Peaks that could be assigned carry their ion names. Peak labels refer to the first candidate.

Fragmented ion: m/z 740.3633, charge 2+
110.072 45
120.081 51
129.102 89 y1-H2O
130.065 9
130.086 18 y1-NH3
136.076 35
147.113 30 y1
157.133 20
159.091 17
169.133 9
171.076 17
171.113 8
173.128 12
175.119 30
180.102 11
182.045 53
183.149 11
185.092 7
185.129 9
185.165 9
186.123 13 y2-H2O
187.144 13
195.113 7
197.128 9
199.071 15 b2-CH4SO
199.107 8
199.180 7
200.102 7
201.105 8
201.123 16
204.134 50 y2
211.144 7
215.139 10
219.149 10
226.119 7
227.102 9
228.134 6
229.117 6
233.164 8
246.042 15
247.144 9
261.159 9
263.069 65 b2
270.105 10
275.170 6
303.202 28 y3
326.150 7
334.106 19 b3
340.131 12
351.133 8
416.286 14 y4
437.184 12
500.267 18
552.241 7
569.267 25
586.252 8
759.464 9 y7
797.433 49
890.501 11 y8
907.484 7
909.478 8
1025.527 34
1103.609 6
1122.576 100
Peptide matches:
#1 DM(ox)AQQMTELLVGK	99%
Mods: oxidation on M2 | Chemical formula: C61H106N16O22S2 | Bonds covered: 8 of 12 | Measured neutral mass: 1478.712 Da | Stretches of unproven order: D1-M2, T7-L9

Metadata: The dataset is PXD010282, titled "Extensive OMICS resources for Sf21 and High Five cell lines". Organisms in this study: Spodoptera frugiperda and Trichoplusia ni. Recorded for this sample: strain: Sf21; material: cells; extract: tryptic peptides, high pH reversed-phase prefractionated; method: MaxQuant Andromeda peak list, HCD FTMS. Enzyme used for proteolysis: trypsin. The software merged each recognised isotope cluster into one peak at charge 1.